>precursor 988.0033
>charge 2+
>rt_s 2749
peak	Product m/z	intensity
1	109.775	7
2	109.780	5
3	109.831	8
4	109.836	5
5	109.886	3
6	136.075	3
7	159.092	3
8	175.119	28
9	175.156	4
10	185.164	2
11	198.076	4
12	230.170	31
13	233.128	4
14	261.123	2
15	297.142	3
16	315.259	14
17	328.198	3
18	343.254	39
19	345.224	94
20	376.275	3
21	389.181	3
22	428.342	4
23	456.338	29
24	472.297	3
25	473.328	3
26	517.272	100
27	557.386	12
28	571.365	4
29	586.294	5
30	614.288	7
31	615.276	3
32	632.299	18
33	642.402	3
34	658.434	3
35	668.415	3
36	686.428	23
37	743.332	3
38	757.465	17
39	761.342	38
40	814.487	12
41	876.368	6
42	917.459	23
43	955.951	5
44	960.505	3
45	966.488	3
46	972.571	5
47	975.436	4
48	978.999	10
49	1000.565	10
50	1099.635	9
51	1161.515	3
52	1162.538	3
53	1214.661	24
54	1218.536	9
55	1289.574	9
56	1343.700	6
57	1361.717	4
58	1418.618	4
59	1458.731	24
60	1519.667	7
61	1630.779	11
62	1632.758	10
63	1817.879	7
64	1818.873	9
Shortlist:
1) [TMT6plex]-LLTEAGWVDEN[Deamidated]GDGIR (confidence 0.99)
Formula: C83[13C]4H136N21[15N]O30
Intensity explained: 83%
Backbone bonds with an ion: 13 of 15
Order taken from the database: G12-D13, G14-I15
Assignments:
ion	m/z
y1	175.119
y3	345.224
y5	517.272
y6	632.299
y7	761.342
y8	876.368
y9	975.436
y10	1161.515
y11	1218.536
y12	1289.574
y13	1418.618
y14	1519.667
y15	1632.758
b1	343.254
b2	456.338
b3	557.386
b4	686.428
b5	757.465
b6	814.487
b7	1000.565
b8	1099.635
b9	1214.661
b10	1343.700
b11	1458.731
b13	1630.779
y3-NH3	328.198
y6-H2O	614.288
y6-NH3	615.276
y7-H2O	743.332
b4-H2O	668.415
a1	315.259
a2	428.342
a4	658.434
a7	972.571
precursor-H2O++	978.999
Imm-W	159.092
tag ion	230.170

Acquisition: Sample: Oceanidesulfovibrio marinus. Conditions of this sample: run type: fraction series; strain: CS1; material: cells. The proteins had been digested by trypsin. The peptide ions were fragmented by HCD; the mass spectrometer was Q Exactive Plus.